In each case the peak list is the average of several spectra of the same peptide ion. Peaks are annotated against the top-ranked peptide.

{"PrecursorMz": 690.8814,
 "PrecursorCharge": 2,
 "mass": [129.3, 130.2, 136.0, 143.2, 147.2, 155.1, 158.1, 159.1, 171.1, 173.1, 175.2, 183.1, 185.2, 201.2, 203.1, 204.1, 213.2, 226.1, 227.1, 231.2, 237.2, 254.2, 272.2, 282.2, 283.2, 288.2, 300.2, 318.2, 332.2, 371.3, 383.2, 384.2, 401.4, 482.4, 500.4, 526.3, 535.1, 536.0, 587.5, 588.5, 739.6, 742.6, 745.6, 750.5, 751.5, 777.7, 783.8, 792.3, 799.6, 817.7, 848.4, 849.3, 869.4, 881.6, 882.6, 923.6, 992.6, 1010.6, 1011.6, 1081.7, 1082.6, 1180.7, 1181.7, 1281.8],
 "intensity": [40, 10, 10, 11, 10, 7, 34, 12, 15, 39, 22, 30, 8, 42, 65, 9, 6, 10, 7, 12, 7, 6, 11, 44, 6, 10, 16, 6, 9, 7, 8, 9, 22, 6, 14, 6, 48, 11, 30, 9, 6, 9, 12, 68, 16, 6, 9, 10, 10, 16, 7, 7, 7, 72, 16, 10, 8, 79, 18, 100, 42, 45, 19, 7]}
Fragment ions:
- y1, 175.2
- y2, 288.2
- y3, 401.4
- y5, 587.5
- y6, 750.5
- y7, 881.6
- y8, 1010.6
- y9, 1081.7
- y10, 1180.7
- y11, 1281.8
- b2, 201.2
- b3, 300.2
- b4, 371.3
- y8-H2O, 992.6
- b2-H2O, 183.1
- b3-H2O, 282.2
- a2, 173.1
- a3, 272.2
- y4 or b5, 500.4
- y5 M+1, 588.5
- y6 M+1, 751.5
- y7 M+1, 882.6
- y8 M+1, 1011.6
- y9 M+1, 1082.6
- y10 M+1, 1181.7
Rank 1: VTVAEMYSVLIR
Certainty: very strong
Competing matches: none
Elemental formula: C62H105N15O18S

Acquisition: Organism: Zea mays. Precursors were fragmented using HCD. Fragment masses are of low resolution, good to about 0.5 m/z.